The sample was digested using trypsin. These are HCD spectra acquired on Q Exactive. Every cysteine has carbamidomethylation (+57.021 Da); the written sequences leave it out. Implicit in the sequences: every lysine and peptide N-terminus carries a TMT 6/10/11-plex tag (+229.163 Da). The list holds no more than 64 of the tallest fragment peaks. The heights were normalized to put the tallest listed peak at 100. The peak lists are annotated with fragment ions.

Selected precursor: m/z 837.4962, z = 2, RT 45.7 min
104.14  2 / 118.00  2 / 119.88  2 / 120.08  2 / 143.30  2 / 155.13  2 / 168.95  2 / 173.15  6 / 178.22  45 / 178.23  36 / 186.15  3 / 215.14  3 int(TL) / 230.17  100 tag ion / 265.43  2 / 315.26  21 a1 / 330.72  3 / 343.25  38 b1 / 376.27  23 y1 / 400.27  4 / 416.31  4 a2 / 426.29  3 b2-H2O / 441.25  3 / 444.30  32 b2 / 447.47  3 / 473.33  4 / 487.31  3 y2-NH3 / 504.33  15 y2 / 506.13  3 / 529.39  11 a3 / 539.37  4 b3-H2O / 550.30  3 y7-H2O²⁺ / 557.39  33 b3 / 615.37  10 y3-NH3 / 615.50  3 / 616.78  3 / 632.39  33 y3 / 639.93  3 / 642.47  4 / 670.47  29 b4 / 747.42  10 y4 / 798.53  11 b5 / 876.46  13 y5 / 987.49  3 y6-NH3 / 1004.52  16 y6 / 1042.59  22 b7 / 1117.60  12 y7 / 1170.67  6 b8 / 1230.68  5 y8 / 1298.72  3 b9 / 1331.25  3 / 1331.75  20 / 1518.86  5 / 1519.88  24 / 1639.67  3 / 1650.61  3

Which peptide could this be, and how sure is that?
ITLLQEDQQK
Est. probability: 0.99

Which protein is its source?
CAP-GLY domain containing linker protein 1 (Clip1, A0A8I5ZNR1), residues 1126 to 1135.

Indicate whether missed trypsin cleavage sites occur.
Zero.

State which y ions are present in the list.
y1, y2, y3, y4, y5, y6, y7 and y8.